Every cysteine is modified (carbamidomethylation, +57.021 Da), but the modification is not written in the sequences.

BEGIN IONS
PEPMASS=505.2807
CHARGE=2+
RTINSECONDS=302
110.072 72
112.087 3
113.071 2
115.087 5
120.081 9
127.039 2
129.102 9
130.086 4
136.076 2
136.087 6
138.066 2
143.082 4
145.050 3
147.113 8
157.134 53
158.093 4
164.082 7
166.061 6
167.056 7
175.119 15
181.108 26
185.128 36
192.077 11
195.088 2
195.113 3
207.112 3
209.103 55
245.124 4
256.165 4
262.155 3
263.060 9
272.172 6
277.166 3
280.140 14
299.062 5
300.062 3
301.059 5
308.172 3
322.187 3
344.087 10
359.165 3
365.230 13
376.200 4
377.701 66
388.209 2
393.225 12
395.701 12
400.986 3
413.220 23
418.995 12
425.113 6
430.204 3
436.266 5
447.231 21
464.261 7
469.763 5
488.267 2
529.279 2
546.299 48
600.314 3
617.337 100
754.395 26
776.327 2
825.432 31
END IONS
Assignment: AIAHAVANSR, almost certain
Molecular formula: C42H72N16O13; Calculated mass: 1008.5465 Da; Explained intensity: 78%; Backbone bonds with an ion: 7 of 9; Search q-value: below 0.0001; Protein's organism: Chlamydomonas reinhardtii; Observed mass: 1008.547 Da; Residues whose order the peaks leave open: A7-S9
Fragment matches: 617.337 [y6], 110.072 [imm H], 377.701 [y7++], 209.103 [internal-AH], 157.134 [a2], 546.299 [y5], 185.128 [b2], 825.432 [y8], 181.108 [internal-AH-CO], 754.395 [y7], 413.220 [y8++], 447.231 [y4], 175.119 [y1], 280.140 [internal-AHA], 365.230 [a4], 393.225 [b4], 464.261 [b5], 436.266 [a5], 469.763 [y9++], 245.124 [y2-NH3], 158.093 [y1-NH3], 256.165 [b3], 112.087 [imm R-NH3], 308.172 [internal-HAV], 359.165 [y3-NH3], 600.314 [y6-NH3], 322.187 [internal-IAH], 430.204 [y4-NH3]

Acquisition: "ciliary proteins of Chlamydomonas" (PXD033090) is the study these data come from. organism=Chlamydomonas reinhardtii. Experimental condition: strain: 21gr (CC-1690, mt+); genotype: wild type; material: cilia. Protease: trypsin. Mass spectrometer Q Exactive HF, fragmentation HCD.